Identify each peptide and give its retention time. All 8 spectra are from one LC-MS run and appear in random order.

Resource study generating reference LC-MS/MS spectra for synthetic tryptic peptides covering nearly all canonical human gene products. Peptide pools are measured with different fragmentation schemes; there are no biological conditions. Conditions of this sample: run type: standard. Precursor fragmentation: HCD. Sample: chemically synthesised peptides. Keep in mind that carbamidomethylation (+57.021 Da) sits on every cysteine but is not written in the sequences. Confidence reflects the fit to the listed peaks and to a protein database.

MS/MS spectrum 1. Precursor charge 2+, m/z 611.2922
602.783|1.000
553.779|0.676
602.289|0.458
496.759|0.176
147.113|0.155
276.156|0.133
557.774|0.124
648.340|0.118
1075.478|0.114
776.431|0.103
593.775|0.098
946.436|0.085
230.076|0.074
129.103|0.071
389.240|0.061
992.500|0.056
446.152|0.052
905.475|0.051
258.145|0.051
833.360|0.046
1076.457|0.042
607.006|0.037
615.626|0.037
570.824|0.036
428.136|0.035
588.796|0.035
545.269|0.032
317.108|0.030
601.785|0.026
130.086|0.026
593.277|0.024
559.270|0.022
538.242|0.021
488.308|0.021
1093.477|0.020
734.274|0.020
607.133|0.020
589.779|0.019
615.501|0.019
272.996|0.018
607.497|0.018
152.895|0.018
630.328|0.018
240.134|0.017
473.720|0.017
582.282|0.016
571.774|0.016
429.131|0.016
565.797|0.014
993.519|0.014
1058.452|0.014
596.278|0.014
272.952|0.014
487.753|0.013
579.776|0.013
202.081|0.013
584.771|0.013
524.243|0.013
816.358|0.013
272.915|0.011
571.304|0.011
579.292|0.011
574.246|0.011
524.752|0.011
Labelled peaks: 602.783 [parent-NH3²⁺], 553.779 [y9²⁺], 602.289 [parent-H2O²⁺], 496.759 [y8²⁺], 147.113 [y1], 276.156 [y2], 648.340 [y5], 1075.478 [b9], 776.431 [y6], 946.436 [b8], 230.076 [b2], 129.103 [y1-H2O], 389.240 [y3], 992.500 [y8], 446.152 [b4], 905.475 [y7], 258.145 [y2-H2O], 428.136 [b4-H2O], 545.269 [y9-NH3²⁺], 317.108 [b3], 130.086 [y1-NH3], 538.242 [b9²⁺], 488.308 [y4], 734.274 [b6], 630.328 [y5-H2O], 473.720 [b8²⁺], 429.131 [b4-NH3], 1058.452 [b9-NH3], 487.753 [y8-H2O²⁺], 202.081 [a2], 574.246 [b5]
Ranking:
1) DNSEKCVLEK [almost certain, 99%]
Elution time: 16.6 minutes

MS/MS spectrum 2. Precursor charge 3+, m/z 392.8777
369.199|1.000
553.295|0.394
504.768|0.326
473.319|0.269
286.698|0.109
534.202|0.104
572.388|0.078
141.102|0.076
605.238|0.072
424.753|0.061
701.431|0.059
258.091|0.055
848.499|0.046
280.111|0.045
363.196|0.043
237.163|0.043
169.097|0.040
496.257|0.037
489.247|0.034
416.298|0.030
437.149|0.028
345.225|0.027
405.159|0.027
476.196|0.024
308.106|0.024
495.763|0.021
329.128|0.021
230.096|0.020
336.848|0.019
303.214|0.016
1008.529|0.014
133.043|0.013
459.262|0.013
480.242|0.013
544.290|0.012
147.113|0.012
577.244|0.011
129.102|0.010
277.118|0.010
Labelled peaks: 369.199 [y9³⁺], 553.295 [y9²⁺], 504.768 [y8²⁺], 473.319 [y4], 286.698 [y5²⁺], 534.202 [int(PCFE)], 572.388 [y5], 141.102 [a2], 605.238 [b5], 424.753 [y7²⁺], 701.431 [y6], 258.091 [int(PC)], 848.499 [y7], 280.111 [int(CF-CO)], 237.163 [y4²⁺], 169.097 [b2], 496.257 [y8-NH3²⁺], 416.298 [y3], 437.149 [int(CFE)], 405.159 [int(PCF)], 476.196 [b4], 308.106 [int(CF)], 495.763 [y8-H2O²⁺], 329.128 [b3], 230.096 [int(PC-CO)], 336.848 [y8³⁺], 303.214 [y2], 1008.529 [y8], 133.043 [immonium C(cam)], 544.290 [y9-H2O²⁺], 147.113 [y1], 577.244 [a5], 129.102 [y1-H2O], 277.118 [int(FE)]
Ranking:
1) APCFEVGLRK [almost certain, 99%]
Elution time: 29.1 minutes

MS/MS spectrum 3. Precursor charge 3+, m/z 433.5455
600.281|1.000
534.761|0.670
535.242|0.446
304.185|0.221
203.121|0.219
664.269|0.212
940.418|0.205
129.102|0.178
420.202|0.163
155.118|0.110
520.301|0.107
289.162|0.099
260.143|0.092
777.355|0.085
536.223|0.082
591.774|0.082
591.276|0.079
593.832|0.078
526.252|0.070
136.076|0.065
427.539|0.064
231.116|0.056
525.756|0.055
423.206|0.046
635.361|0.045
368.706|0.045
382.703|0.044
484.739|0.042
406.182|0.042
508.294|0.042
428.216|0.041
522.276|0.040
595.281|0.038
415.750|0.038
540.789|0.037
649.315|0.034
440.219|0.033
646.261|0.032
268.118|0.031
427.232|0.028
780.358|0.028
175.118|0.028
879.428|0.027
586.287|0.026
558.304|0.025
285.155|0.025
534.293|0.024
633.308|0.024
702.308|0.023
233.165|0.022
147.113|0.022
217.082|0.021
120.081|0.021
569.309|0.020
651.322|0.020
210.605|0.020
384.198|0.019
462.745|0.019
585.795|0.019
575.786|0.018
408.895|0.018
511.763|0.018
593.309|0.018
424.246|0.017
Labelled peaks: 600.281 [y9²⁺], 534.761 [y8²⁺], 203.121 [a2], 664.269 [y5], 940.418 [y7], 420.202 [y3], 289.162 [y2], 260.143 [int(MK)], 777.355 [y6], 591.774 [y9-H2O²⁺ M+1], 591.276 [y9-H2O²⁺], 526.252 [y8-NH3²⁺], 136.076 [immonium Y], 427.539 [parent-H2O³⁺], 231.116 [b2], 525.756 [y8-H2O²⁺], 423.206 [int(MKY)], 635.361 [b5], 382.703 [b6²⁺], 522.276 [b4], 440.219 [b7²⁺], 646.261 [y5-H2O], 268.118 [y4²⁺], 175.118 [y1], 879.428 [b7], 534.293 [int(KYIE)], 210.605 [y3²⁺]
Ranking:
1) VMKYIEDMNR [almost certain, 99%]
Elution time: 27.0 minutes

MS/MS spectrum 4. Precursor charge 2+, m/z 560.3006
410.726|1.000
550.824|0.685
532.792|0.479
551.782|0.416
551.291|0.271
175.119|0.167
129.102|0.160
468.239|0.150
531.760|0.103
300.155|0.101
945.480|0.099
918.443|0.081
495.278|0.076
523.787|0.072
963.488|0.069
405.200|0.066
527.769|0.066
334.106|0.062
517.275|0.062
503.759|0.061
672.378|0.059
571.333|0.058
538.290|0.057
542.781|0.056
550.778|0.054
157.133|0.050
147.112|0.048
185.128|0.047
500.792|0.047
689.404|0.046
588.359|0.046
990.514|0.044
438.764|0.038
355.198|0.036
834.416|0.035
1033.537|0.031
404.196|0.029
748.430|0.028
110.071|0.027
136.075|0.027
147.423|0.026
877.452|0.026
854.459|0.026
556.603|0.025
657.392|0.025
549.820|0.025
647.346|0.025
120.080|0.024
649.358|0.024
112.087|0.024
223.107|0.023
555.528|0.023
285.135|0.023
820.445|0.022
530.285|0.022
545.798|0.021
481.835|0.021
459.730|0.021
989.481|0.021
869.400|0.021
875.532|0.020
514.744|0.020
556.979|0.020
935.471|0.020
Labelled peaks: 410.726 [y7²⁺], 551.782 [parent-NH3²⁺], 551.291 [parent-H2O²⁺], 175.119 [y1], 468.239 [y8²⁺], 300.155 [b3], 945.480 [b9], 918.443 [y8-NH3], 503.759 [y9²⁺], 672.378 [y6-NH3], 571.333 [y5-NH3], 157.133 [a2], 185.128 [b2], 689.404 [y6], 588.359 [y5], 112.087 [immonium R-NH3], 820.445 [y7], 459.730 [y8-NH3²⁺], 989.481 [y9-NH3], 935.471 [y8]
Ranking:
1) LADMTGLSRR [almost certain, 99%]
Elution time: 24.7 minutes

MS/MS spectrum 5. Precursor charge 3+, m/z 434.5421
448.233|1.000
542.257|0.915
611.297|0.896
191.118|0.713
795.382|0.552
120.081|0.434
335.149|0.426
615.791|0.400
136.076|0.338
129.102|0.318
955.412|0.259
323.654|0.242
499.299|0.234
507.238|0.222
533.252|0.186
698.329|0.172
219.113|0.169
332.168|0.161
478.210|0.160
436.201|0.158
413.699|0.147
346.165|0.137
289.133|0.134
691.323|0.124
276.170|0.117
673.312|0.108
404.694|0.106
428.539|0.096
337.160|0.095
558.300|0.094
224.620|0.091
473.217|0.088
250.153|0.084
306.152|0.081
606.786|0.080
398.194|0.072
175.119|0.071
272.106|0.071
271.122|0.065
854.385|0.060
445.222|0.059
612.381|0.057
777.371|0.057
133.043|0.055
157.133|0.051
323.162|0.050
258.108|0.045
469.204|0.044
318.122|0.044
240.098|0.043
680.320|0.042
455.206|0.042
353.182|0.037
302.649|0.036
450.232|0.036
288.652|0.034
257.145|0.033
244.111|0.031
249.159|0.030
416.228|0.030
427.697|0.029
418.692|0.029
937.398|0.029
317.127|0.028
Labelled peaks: 448.233 [y3], 542.257 [y8²⁺], 611.297 [y4], 191.118 [a2], 795.382 [y6], 120.081 [immonium F], 335.149 [y2], 615.791 [y9²⁺], 136.076 [immonium Y], 955.412 [y7], 507.238 [b4], 533.252 [y8-H2O²⁺], 698.329 [y5], 219.113 [b2], 478.210 [y7²⁺], 436.201 [int(FKC)], 346.165 [b6²⁺], 289.133 [int(KC)], 691.323 [b6], 276.170 [int(FK)], 673.312 [b6-H2O], 428.539 [parent-H2O³⁺], 337.160 [b6-H2O²⁺], 224.620 [y3²⁺], 473.217 [int(KCPS)], 306.152 [y4²⁺], 606.786 [y9-H2O²⁺], 398.194 [y6²⁺], 175.119 [y1], 854.385 [b7], 777.371 [y6-H2O], 133.043 [immonium C(cam)], 469.204 [y7-H2O²⁺], 318.122 [y2-NH3], 680.320 [y5-H2O], 302.649 [b5²⁺], 427.697 [b7²⁺], 418.692 [b7-H2O²⁺], 937.398 [y7-H2O]
Ranking:
1) AFKCPSYLCR [almost certain, 99%]
Elution time: 26.4 minutes

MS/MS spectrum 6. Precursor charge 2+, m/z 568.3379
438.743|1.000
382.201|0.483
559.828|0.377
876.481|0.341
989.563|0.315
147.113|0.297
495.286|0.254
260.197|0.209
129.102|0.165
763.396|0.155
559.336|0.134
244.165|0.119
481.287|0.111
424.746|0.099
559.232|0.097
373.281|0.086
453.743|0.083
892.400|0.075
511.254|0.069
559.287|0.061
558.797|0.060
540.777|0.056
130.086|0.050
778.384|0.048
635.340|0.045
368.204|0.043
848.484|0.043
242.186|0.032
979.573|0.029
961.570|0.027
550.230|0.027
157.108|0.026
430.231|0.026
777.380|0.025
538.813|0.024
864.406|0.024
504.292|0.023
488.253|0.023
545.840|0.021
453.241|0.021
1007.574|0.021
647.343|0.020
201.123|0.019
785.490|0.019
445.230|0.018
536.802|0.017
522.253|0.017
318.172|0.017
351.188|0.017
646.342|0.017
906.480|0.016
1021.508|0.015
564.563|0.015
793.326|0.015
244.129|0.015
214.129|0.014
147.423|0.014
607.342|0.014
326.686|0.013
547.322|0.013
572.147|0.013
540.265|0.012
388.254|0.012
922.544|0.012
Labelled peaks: 438.743 [b8²⁺], 382.201 [b7²⁺], 559.828 [parent-NH3²⁺], 876.481 [b8], 989.563 [b9], 147.113 [y1], 495.286 [b9²⁺], 260.197 [y2], 129.102 [y1-H2O], 763.396 [b7], 559.336 [parent-H2O²⁺], 373.281 [y3], 130.086 [y1-NH3], 635.340 [b6], 848.484 [a8], 242.186 [y2-H2O], 979.573 [y9], 961.570 [a9], 430.231 [b8-NH3²⁺], 785.490 [y7], 522.253 [b5], 318.172 [b6²⁺], 351.188 [b3], 214.129 [b2], 607.342 [a6], 922.544 [y8]
Ranking:
1) RGHGNLQLIK [almost certain, 99%]
Elution time: 19.5 minutes

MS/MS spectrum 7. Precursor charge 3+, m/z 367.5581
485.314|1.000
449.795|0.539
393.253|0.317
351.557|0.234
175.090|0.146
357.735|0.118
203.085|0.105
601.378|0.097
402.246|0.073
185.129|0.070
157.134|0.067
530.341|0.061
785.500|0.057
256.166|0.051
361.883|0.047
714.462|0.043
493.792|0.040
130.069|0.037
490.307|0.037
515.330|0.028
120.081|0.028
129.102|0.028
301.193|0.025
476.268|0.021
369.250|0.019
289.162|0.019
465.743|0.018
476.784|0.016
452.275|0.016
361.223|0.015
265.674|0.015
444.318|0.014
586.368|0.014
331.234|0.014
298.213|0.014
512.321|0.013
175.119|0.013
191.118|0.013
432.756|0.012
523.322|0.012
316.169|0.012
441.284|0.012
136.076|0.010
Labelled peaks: 485.314 [y9²⁺], 449.795 [y8²⁺], 393.253 [y7²⁺], 175.090 [a2], 357.735 [y6²⁺], 203.085 [b2], 601.378 [y5], 402.246 [y3], 185.129 [int(AI)], 157.134 [int(AI-CO)], 530.341 [y4], 785.500 [y7], 256.166 [int(AIA)], 361.883 [parent-NH3³⁺], 714.462 [y6], 301.193 [y5²⁺], 369.250 [int(AIAL)], 289.162 [y2], 265.674 [y4²⁺], 298.213 [int(IAL)], 175.119 [y1], 316.169 [b3], 441.284 [y8-NH3²⁺]
Ranking:
1) MAIALAKINR [almost certain, 99%]
Elution time: 31.7 minutes

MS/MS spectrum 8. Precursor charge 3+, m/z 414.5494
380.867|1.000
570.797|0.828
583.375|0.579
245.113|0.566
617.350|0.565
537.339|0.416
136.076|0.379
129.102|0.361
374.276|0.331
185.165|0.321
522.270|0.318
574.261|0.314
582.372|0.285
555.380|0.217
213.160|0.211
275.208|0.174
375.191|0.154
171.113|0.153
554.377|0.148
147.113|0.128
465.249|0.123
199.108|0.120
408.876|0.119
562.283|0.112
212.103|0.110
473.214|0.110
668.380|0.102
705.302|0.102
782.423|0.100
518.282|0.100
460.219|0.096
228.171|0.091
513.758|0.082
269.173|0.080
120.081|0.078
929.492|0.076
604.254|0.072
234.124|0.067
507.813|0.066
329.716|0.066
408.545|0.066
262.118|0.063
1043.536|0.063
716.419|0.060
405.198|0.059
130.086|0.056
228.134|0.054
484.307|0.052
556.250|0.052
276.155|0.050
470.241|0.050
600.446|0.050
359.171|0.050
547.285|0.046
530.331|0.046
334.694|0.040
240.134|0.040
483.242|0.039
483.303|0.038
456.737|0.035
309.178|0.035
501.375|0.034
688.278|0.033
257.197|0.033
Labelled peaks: 380.867 [y9³⁺], 570.797 [y9²⁺], 537.339 [y4], 136.076 [immonium Y], 129.102 [y1-H2O], 374.276 [y3], 522.270 [y8²⁺], 574.261 [b5], 275.208 [y2], 171.113 [a2], 147.113 [y1], 465.249 [y7²⁺], 199.108 [b2], 408.876 [parent-NH3³⁺], 562.283 [y9-NH3²⁺], 212.103 [int(PN)], 473.214 [int(PNFN)], 668.380 [y5], 705.302 [b6], 782.423 [y6], 460.219 [b4], 228.171 [int(VK)], 513.758 [y8-NH3²⁺], 269.173 [y4²⁺], 120.081 [immonium F], 929.492 [y7], 604.254 [int(PNFNM)], 234.124 [int(NF-CO)], 408.545 [parent-H2O³⁺], 262.118 [int(NF)], 1043.536 [y8], 130.086 [y1-NH3], 556.250 [b5-H2O], 359.171 [int(PNF)], 334.694 [y5²⁺], 456.737 [y7-NH3²⁺], 688.278 [b6-NH3], 257.197 [y2-H2O]
Ranking:
1) TPNFNMYVKK [almost certain, 99%]
Elution time: 28.6 minutes